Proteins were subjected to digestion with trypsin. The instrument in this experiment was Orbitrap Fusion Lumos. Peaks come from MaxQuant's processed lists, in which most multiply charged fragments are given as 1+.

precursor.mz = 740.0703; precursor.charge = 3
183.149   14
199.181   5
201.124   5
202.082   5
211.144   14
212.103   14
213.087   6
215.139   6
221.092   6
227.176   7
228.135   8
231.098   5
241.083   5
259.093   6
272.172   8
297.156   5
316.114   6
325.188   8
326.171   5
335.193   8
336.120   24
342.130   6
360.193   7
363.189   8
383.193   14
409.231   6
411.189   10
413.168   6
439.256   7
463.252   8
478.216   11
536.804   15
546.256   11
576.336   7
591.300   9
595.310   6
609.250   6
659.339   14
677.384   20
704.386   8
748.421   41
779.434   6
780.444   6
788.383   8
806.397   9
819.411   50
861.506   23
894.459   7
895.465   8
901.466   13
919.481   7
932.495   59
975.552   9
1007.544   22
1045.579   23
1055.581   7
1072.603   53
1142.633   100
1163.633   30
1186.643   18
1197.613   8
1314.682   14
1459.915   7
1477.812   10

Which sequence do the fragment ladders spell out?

Converting the precursor at m/z 740.0703 (3+) to neutral mass gives 2217.189 Da.

Reading the y ions from the C-terminus, with water plus a proton (19.018) as the start:
y ion 335.193: +316.175 = a gap, left open
y ion 463.252: +128.059 = Q
y ion 576.336: +113.084 = L/I
y ion 677.384: +101.048 = T
y ion 748.421: +71.037 = A
y ion 861.506: +113.085 = L/I
y ion 975.552: +114.046 = N
y ion 1072.603: +97.051 = P
y ion 1186.643: +114.040 = N
Last y ion to whole peptide (MH+): 1031.55 = a gap, left open

Stepping through the b ions from the N-terminus, beginning from a proton (1.007):
b2 259.093: +258.086 = possibly E + E
b3 316.114: +57.021 = G
b ion 806.397: +490.283 = a gap, left open
b ion 919.481: +113.084 = L/I

Across the two ladders, b 919.481 to the complement of y 1186.643: 113.08 = L/I

Reading, N- to C-terminus: <258.086>G<490.283>LLNPNLATLQ<316.175> (unresolved stretches are given as masses). Mass does not tell L from I, so L stands for either.

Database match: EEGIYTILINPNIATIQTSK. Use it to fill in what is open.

EE weighs 258.085, for the gap of 258.086.
IYTI weighs 490.279, for the gap of 490.283.
TSK weighs 316.175, for the gap of 316.175.
Calculated mass 2217.189 Da; observed 2217.189 Da.

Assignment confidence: very high
Annotation: 231.098 = a2 | 241.083 = b2-H2O | 259.093 = b2 | 316.114 = b3 | 325.188 = int(INP) | 335.193 = y3 | 411.189 = b4-H2O | 463.252 = y4 | 536.804 = y10++ | 576.336 = y5 | 677.384 = y6 | 748.421 = y7 | 788.383 = b7-H2O | 806.397 = b7 | 861.506 = y8 | 901.466 = b8-H2O | 919.481 = b8 | 975.552 = y9 | 1055.581 = y10-NH3 | 1072.603 = y10 | 1186.643 = y11